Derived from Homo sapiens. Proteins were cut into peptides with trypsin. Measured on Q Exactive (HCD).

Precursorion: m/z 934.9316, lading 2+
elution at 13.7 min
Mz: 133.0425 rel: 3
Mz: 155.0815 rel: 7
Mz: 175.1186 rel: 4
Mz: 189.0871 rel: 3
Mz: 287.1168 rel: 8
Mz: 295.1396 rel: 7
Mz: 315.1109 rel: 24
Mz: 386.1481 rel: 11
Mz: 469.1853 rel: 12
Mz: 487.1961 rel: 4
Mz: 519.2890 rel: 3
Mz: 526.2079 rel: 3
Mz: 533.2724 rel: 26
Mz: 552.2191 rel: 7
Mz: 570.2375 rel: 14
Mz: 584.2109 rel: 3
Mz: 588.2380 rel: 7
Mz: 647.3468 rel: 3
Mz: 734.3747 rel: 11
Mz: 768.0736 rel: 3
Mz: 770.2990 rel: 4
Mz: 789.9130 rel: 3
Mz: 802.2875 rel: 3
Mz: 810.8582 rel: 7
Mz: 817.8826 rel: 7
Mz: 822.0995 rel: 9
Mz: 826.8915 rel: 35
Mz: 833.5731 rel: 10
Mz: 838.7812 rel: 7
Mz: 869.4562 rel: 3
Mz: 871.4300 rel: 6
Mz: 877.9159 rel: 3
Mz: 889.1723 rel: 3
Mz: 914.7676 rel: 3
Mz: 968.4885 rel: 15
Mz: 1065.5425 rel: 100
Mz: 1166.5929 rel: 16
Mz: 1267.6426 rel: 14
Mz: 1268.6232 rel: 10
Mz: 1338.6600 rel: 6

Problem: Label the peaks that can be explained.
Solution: y1+ +R = 175.1186, y5+ = 519.2890, y6+ +Q = 647.3468, y7+ +S = 734.3747, y8+ +H = 871.4300, y9+ +P = 968.4885, y10+ +P = 1065.5425, y10++ = 533.2724, y11+ +T = 1166.5929, y12+ +T = 1267.6426, y13+ +A = 1338.6600, y16++ +PGC(+57.02) = 826.8915, y16-H2O++ = 817.8826, b6-H2O+ = 584.2109, a2+ = 189.0871, internal-PG = 155.0815, internal-PGC(+57.02) = 315.1109, internal-PGC(+57.02)A = 386.1481, internal-PGC(+57.02)AT = 487.1961, immonium C(cam) = 133.0425

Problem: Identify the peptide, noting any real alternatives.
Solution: DTPGC(+57.02)ATTPPHSQASSVR [99%]